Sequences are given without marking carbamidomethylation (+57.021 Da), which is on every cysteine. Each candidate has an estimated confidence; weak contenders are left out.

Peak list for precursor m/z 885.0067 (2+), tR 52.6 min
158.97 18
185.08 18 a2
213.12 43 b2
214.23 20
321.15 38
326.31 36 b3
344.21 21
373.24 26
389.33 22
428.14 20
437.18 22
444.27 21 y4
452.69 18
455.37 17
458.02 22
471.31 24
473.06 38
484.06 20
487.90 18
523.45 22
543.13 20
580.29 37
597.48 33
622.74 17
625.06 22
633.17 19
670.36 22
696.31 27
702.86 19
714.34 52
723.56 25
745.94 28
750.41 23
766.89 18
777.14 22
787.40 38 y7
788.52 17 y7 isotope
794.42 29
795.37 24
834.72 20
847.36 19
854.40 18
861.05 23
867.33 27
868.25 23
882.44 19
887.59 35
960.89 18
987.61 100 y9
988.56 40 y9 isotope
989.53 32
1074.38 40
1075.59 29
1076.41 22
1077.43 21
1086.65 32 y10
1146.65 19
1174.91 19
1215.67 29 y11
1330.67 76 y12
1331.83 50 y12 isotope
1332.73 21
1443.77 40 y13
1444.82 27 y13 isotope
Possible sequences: {"VLLLDEVTVDLDVVAR": 0.99}
Formula: C79H137N19O26
Calculated mass: 1767.9982 Da
Share of listed intensity explained: 32%
Bonds covered: 8 of 15
Measured neutral mass: 1767.999 Da
Stretches of unproven order: V1-L2, T8-V9, D10-D12, V13-R16

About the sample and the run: The sample is from Arabidopsis thaliana. Recorded for this sample: treatment: CLE45 peptide; material: roots; dose: 20 nM; time: 3 h treatment; extract: anti-GFP immunoprecipitate, gel lane 15-250 kDa. Proteins were proteolysed with trypsin. Note that the instrument was Orbitrap Fusion. Fragment masses are of low resolution, good to about 0.5 m/z.